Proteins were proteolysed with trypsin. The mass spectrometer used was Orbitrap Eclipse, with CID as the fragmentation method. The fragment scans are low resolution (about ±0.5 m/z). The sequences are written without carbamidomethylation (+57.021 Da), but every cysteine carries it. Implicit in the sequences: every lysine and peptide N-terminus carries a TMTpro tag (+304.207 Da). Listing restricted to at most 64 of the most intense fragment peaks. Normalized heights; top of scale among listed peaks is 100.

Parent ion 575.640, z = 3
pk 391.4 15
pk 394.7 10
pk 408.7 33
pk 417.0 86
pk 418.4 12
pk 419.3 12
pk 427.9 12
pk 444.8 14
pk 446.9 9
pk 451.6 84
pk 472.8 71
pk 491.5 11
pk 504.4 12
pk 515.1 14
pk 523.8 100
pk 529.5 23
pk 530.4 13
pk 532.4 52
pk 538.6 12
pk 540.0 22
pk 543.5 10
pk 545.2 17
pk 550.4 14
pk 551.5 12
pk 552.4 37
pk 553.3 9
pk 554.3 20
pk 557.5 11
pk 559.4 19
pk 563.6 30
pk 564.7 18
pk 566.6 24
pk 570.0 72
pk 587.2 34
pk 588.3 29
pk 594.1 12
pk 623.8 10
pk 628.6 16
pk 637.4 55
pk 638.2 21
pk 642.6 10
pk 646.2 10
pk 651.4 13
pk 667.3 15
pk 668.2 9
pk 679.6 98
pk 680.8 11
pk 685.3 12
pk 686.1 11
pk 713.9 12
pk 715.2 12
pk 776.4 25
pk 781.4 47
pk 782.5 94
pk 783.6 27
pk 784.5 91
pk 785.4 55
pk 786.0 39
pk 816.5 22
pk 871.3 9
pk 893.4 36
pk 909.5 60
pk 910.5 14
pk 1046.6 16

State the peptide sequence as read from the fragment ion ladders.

The precursor sits at m/z 575.640 with charge 3+, so the neutral mass is 1723.898 Da.

In the y series, reading runs from the C-terminus and begins at water plus a proton (19.018):
y(n) 451.6: +432.6 = perhaps K(+304.21)
y(n) 552.4: +100.8 = T
y(n) 667.3: +114.9 = D
y(n) 781.4: +114.1 = N
y(n) 909.5: +128.1 = Q
y(n) 1046.6: +137.1 = H
From the final y ion to the whole peptide (MH+): 678.3 = a gap (residues unknown)

Reading from the N-terminal end, the b series starts at a proton (1.007):
b1 419.3: +418.3 = N with the terminal +304.21
b2 532.4: +113.1 = L/I
b3 679.6: +147.2 = F
b4 816.5: +136.9 = H

Combined: NLFHQNDT(432.6 Da). These steps give only the mass of each gap. Each L may be isoleucine.

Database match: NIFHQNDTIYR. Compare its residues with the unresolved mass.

IYR weighs 432.249, for the gap of 432.6.
Peptide mass: 1723.897 Da (calculated).

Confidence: confident, 99%
Ions assigned:
451.6	y3
552.4	y4
667.3	y5
781.4	y6
909.5	y7
1046.6	y8
523.8	y8 2+
419.3	b1
532.4	b2
679.6	b3
816.5	b4
472.8	b5 2+
587.2	b7 2+
504.4	a2
651.4	a3
391.4	y6 2+ or a1
570.0	precursor-H2O 3+
553.3	y4 iso1
910.5	y7 iso1